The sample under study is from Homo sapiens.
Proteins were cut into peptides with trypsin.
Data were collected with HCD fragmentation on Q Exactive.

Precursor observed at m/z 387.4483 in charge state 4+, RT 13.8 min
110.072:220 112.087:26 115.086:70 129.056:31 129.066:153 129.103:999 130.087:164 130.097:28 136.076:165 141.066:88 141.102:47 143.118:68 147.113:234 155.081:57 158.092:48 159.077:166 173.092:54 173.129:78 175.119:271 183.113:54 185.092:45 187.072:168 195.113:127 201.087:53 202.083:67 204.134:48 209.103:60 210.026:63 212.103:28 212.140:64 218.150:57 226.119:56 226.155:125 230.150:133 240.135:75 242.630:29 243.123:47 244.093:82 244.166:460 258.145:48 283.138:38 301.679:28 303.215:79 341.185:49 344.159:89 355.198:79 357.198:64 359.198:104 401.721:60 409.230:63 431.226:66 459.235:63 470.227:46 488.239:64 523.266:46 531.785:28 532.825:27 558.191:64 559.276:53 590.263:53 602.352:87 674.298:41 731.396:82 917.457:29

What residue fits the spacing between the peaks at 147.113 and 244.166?
Observed 97.053, residue mass 97.053, matched to proline (P).

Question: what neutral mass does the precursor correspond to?
1545.764 Da; that is (m/z − 1.00728) times 4.

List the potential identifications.
TKSNAGADAETKEPK
Probability correct: 99%

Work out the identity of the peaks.
129.103 y1-H2O+; 130.087 y1-NH3+; 147.113 y1+; 212.140 b2-H2O+; 226.155 y2-H2O+; 230.150 b2+; 242.630 b5-H2O++; 243.123 b5-NH3++; 244.093 int(GAD); 244.166 y2+; 301.679 y5++; 355.198 y3-H2O+; 357.198 y6-H2O++; 401.721 y7++; 431.226 b4+; 459.235 y8++; 488.239 int(ETKE); 523.266 y10++; 602.352 y5+; 731.396 y6+; 917.457 y8+

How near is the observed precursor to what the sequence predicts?
A theoretical m/z of 387.4481 puts the error at +0.4 ppm.